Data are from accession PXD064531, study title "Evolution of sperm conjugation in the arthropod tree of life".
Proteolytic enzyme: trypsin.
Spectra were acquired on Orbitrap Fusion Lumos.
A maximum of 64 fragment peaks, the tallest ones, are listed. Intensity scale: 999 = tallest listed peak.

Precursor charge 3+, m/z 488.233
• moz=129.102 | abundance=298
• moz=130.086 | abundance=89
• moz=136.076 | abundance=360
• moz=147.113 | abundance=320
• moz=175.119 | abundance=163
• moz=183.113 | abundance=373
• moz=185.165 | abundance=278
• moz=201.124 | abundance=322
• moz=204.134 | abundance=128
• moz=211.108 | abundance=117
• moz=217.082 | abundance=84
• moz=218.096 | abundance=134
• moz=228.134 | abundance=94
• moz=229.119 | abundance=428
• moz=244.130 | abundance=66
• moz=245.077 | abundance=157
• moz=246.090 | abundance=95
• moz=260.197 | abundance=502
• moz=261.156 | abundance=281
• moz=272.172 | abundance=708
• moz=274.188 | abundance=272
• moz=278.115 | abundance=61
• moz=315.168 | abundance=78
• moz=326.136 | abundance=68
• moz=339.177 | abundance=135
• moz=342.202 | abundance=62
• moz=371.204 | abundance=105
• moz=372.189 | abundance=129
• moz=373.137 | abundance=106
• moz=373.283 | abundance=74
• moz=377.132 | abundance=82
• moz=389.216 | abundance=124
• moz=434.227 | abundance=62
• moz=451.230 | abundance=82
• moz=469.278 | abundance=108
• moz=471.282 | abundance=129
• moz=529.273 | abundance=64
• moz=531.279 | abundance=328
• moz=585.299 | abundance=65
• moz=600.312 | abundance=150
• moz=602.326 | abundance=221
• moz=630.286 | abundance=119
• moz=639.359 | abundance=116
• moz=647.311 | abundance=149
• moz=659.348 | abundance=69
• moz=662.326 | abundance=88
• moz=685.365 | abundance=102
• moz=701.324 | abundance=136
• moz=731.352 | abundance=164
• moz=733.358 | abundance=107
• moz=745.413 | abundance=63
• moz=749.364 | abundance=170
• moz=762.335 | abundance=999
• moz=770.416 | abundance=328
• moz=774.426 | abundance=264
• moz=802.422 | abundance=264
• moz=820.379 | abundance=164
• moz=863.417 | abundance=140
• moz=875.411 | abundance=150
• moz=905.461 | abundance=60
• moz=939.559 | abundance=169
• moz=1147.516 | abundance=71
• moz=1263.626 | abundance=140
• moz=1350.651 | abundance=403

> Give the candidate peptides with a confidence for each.
EVDEQIM[+15.9949]NVQNK
Estimated probability: 98%

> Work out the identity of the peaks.
147.113: y1; 261.156: y2; 389.216: y3; 602.326: y5; 749.364: y6; 229.119: b2; 129.102: y1-18; 130.086: y1-17; 244.130: y2-17; 371.204: y3-18; 372.189: y3-17; 585.299: y5-17; 685.365: y6-64; 211.108: b2-18; 326.136: b3-18; 201.124: a2; 373.137: DEQ internal
Probably mixed in: LSNRPAYMPTEGK/3 at m/z 488.58, with 204.134: y2; 315.168: b3; 434.227: y4; 531.279: y5; 639.359: b6; 802.422: b7; 1263.626: y11; 1350.651: y12